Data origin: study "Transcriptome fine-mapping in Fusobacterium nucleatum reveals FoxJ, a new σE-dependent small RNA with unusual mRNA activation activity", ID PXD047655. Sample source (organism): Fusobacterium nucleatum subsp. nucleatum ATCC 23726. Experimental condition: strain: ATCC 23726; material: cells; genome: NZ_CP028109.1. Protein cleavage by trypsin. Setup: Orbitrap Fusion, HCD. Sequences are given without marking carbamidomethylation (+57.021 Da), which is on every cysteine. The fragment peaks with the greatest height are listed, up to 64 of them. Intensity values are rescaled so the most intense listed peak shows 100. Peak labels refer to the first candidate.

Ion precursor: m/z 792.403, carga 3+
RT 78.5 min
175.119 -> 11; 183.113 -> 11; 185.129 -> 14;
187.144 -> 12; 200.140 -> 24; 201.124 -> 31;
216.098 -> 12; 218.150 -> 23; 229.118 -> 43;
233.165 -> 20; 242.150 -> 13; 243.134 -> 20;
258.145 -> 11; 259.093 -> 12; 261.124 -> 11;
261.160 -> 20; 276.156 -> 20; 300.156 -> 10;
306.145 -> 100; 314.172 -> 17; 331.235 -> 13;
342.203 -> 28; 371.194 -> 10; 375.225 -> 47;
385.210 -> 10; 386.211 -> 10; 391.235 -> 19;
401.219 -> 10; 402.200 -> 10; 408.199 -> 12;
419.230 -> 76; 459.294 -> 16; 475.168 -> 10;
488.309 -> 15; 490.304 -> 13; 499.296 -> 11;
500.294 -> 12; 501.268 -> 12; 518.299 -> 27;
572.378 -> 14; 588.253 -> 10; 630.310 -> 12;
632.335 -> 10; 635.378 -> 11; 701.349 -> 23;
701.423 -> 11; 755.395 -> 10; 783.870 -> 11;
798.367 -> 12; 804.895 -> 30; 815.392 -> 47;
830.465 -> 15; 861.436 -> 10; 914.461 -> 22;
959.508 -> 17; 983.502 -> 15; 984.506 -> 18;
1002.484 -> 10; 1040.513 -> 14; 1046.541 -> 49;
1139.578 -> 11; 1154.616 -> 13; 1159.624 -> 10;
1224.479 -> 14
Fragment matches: y(2) (218.15), y(3) (331.24), y(4) (459.29), y(5) (572.38), y(6) (701.42), y(7) (830.47), y(8) (959.51), y(9) (1046.54), y(10) (1159.62), b(4) (402.20), b(5) (501.27), b(6) (630.31), b(7) (701.35), b(8) (815.39), b(8)(2+) (408.20), b(9) (914.46), y(2)-H2O (200.14), y(2)-NH3 (201.12), b(8)-NH3 (798.37), internal VEA (300.16), internal ELQ (371.19), internal SEEE (475.17)
Peptide matches:
1) TGDKVEANVSTNLSEEELQIAK [confident]
Modifications: none
Explained intensity: 33%
Source protein: von Willebrand factor type A domain protein (HMPREF0397_0220, D5RAI5)
Location: 43-64
Protein's organism: Fusobacterium nucleatum
Residues the ladder does not order: T1-K4, S10-N12, A21-K22